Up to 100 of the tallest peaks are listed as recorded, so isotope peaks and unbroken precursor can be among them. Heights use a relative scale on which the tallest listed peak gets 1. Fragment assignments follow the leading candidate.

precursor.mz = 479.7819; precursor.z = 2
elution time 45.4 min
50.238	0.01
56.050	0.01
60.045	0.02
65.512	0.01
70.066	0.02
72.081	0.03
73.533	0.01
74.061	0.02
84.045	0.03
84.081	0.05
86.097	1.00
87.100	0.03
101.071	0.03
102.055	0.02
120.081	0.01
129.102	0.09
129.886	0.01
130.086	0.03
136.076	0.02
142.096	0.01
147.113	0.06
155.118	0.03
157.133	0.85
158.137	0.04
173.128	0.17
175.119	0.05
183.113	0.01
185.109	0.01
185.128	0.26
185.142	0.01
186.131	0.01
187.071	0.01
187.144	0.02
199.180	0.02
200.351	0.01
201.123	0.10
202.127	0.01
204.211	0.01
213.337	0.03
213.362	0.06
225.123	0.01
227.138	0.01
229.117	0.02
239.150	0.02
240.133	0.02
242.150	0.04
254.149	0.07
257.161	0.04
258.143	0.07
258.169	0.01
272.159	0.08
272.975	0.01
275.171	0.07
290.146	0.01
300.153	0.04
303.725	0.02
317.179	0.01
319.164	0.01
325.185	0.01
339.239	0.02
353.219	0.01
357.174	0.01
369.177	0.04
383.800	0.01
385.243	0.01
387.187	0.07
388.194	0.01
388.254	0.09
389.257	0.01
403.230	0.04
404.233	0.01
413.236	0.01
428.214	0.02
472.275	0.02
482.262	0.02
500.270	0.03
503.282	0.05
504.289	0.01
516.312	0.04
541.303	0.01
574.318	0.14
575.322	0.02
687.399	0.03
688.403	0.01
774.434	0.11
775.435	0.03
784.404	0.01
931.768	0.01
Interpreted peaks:
y1 147.113
y2 275.171
y3 388.254
y4 503.282
y5 574.318
y6 687.399
y7 774.434
b2 185.128
b3 272.159
b4 385.243
y1-H2O 129.102
y1-NH3 130.086
y2-H2O 257.161
y2-NH3 258.143
b3-H2O 254.149
a2 157.133
int. LS-CO 173.128
int. LS-H2O 183.113
int. AD 187.071
int. LS 201.123
int. DL 229.117
int. LQ 242.150
int. LAD 300.153
int. DLQ 357.174
int. SLAD 387.187
int. LADL 413.236
int. ADLQ 428.214
immonium S 60.045
immonium Q-NH3 84.045
immonium K-NH3 84.081
immonium L/I 86.097
immonium Q 101.071
immonium L/I iso1 87.100
a2 iso1 158.137
b2 iso1 186.131
int. LS iso1 202.127
y3 iso1 389.257
y4 iso1 504.289
y5 iso1 575.322
y6 iso1 688.403
y7 iso1 775.435
Potential peptides: {"ALSLADLQK": "secure"}
Elemental formula: C42H75N11O14; Intensity explained: 83%; Taxon: Fructobacillus tropaeoli; Observed mass: 957.549 Da; Order not shown by the fragments: A1-L2

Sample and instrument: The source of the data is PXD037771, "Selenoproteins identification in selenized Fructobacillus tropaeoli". Taxon: Fructobacillus tropaeoli. Cell-free extract separated by SEC (Superdex 200) with ICP-MS detection of Se; main peak collected, reduced (DTT), alkylated (iodoacetamide), trypsin digested on filter; nanoLC C18 90 min gradient, Q Exactive HF MS/MS. The sample: strain: CRL 2034; material: cell-free extract; medium: MRSf; time: 24 h growth; extract: size-exclusion chromatography selenium peak fraction, trypsin digest. Enzyme used for proteolysis: trypsin. Note that the data were acquired on Q Exactive HF with HCD fragmentation.